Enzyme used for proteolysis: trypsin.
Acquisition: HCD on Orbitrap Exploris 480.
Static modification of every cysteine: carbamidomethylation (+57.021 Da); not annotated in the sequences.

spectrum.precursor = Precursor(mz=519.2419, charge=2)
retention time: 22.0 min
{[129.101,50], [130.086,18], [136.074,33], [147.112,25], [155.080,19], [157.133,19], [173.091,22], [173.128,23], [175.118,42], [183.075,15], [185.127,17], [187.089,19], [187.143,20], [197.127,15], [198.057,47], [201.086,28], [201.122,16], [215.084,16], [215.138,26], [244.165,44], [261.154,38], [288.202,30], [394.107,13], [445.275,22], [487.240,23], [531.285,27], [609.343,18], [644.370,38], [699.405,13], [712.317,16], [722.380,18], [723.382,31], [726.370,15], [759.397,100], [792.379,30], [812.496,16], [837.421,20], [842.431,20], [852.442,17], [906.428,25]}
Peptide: MM(ox)DINEIR (leaning); M(ox)MDINEIR (doubtful)
Observed mass: 1036.469 Da
Matched peaks, assuming the first:
175.118  y1+
215.084  b2-CH4SO+
288.202  y2+
394.107  b3+
487.240  parent-CH4SO++
531.285  y4+
644.370  y5+
759.397  y6+
842.431  y7-CH4SO+
906.428  y7+